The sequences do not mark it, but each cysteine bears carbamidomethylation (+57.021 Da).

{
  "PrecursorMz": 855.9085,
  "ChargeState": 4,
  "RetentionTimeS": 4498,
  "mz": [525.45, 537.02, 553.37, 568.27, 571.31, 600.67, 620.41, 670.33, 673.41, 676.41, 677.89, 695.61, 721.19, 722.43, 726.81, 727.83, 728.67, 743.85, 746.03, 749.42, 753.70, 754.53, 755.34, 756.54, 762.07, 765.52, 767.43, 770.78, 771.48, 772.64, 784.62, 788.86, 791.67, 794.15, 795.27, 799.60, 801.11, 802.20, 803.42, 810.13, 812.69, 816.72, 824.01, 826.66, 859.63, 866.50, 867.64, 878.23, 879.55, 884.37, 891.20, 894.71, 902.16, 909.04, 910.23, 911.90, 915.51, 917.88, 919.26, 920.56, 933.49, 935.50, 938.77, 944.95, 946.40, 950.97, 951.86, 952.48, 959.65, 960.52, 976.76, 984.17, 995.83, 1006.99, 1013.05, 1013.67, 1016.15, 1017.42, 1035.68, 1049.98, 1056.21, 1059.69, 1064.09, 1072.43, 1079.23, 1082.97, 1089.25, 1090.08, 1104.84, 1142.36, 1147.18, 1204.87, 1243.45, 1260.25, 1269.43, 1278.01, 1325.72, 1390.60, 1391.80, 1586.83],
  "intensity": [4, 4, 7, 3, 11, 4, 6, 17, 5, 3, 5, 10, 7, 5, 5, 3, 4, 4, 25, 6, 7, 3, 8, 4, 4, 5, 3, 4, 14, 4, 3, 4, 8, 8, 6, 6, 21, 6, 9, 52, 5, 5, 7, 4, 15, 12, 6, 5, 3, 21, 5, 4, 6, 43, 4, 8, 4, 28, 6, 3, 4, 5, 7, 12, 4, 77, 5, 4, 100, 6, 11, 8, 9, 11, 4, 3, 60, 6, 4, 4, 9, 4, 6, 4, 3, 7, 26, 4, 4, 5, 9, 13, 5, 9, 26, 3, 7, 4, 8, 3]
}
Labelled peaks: 1072.43 [y10], 746.03 [y14++], 810.13 [y15++], 859.63 [y16++], 909.04 [y17++], 959.65 [y18++], 1016.15 [y19++], 1147.18 [y21++], 1204.87 [y22++], 1269.43 [y23++], 1325.72 [y24++], 917.88 [y25+++], 950.97 [y26+++], 1056.21 [y29+++], 571.31 [b6], 670.33 [b7], 771.48 [b8], 1013.67 [b10], 1243.45 [b12], 1390.60 [b13], 1260.25 [y23-H2O++], 866.50 [b9-H2O], 884.37 [b9 or y24+++], 1006.99 [y19-H2O++ or y28-H2O+++], 1089.25 [y30+++ or y20++], 772.64 [b8 isotope], 867.64 [b9-H2O isotope]
Best hit: GVVESVVTIEDDFITVVQTTTDEGES[Formyl]GSHSVR
Estimated confidence: 25%
Competing matches: GVVESVVTIEDDFITVVQTT[Formyl]TDEGESGSHSVR (prob. 15%); GVVESVVTIEDDFITVVQT[Formyl]TTDEGESGSHSVR (prob. 10%); GVVESVVTIEDDFITVVQTTT[Formyl]DEGESGSHSVR (prob. 10%); anything else (prob. 40%)

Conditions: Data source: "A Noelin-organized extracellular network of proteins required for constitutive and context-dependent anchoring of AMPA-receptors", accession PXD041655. Species in the dataset: Mus musculus and Rattus norvegicus. Sample details: method: Orbitrap Elite, nanoLC-MS/MS, CID top-10, positive; genotype: wild type; treatment: affinity purification with anti-GluA1-4 antibody mix. The proteins underwent trypsin digestion. The fragments were produced by CID. Fragment tolerance: 0.5 m/z.